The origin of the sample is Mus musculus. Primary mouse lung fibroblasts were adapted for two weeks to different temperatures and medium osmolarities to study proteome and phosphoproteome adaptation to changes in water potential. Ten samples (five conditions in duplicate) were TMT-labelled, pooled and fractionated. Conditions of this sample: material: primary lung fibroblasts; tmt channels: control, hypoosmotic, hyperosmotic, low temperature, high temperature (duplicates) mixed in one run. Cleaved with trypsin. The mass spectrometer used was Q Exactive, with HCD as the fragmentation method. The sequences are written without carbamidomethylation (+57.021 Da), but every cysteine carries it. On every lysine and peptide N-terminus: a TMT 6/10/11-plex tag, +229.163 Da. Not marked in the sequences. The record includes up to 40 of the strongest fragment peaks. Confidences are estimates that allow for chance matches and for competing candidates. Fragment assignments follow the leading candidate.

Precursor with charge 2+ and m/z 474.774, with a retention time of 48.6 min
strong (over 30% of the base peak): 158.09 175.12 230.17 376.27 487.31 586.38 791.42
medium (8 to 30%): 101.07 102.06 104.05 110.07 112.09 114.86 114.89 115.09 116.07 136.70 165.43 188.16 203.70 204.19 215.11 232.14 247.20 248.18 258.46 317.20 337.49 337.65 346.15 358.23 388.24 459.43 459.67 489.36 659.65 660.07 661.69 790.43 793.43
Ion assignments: {"y1": 175.12, "y2": 232.14, "b1": 317.20, "b2": 388.24, "b3": 487.31, "b4": 586.38, "y1-NH3": 158.09, "y2-NH3": 215.11, "y3-NH3": 346.15, "immonium M": 104.05, "immonium R-NH3": 112.09, "intact tag": 230.17}
Assignment: SAVVMGR
Certainty: 0.90
Close rivals: none close
Mods: only the fixed ones | Bond coverage: 6 of 6 | Protein: Nonsense-mediated mRNA decay factor SMG8 (Smg8, Q8VE18) | Protein's organism: Mus musculus | Precursor neutral mass: 947.533 Da